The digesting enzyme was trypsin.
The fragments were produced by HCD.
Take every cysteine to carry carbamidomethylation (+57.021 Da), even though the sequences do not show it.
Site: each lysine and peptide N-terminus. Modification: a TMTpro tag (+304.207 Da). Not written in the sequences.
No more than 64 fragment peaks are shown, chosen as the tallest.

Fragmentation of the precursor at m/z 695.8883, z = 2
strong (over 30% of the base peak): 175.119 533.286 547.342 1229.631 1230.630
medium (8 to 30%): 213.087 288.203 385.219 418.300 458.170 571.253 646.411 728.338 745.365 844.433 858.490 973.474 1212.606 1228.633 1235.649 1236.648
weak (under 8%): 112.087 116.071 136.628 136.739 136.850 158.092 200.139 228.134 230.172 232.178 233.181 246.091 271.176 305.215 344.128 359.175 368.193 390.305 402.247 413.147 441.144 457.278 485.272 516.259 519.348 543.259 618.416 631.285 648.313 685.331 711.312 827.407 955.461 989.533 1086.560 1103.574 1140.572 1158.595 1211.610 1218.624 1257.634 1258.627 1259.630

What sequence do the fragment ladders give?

Given a precursor m/z of 695.8883 and a charge of 2+, the neutral mass equals 1389.762 Da.

y series | from C-terminus | start H2O + H+ (19.018):
y1 175.119: +156.101 = R
y2 288.203: +113.084 = L/I
y3 402.247: +114.044 = N
y4 533.286: +131.039 = M
y5 648.313: +115.027 = D
y6 745.365: +97.052 = P
y7 844.433: +99.068 = V
y8 973.474: +129.041 = E
Beyond the last y ion, up to the whole peptide (MH+): 417.30 = L/I with the terminal +304.21

b ions in order from the N-terminus, measured from a proton (1.007):
b1 418.300: +417.293 = L/I with the terminal +304.21
b2 547.342: +129.042 = E
b3 646.411: +99.069 = V
b5 858.490: +212.079 = a gap that fits D + P (order open)
b6 989.533: +131.043 = M
b7 1103.574: +114.041 = N
Remainder from the last b ion to MH+ minus water: 269.18 = a gap that fits L/I + R (order open)

The spectrum is assigned to LEVPDMNIR, calculated mass 1389.761 Da. Note that the steps do not separate L from I.

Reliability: 99%
Marked peaks:
175.119  y1
288.203  y2
402.247  y3
533.286  y4
648.313  y5
745.365  y6
844.433  y7
973.474  y8
418.300  b1
547.342  b2
646.411  b3
858.490  b5
989.533  b6
1103.574  b7
158.092  y1-NH3
271.176  y2-NH3
385.219  y3-NH3
516.259  y4-NH3
631.285  y5-NH3
728.338  y6-NH3
827.407  y7-NH3
955.461  y8-H2O
390.305  a1
519.348  a2
618.416  a3
200.139  NI-CO internal
213.087  PD internal
228.134  NI internal
246.091  MN internal
344.128  PDM internal
359.175  MNI internal
458.170  PDMN internal
571.253  PDMNI internal
112.087  imm(R-NH3)
305.215  intact tag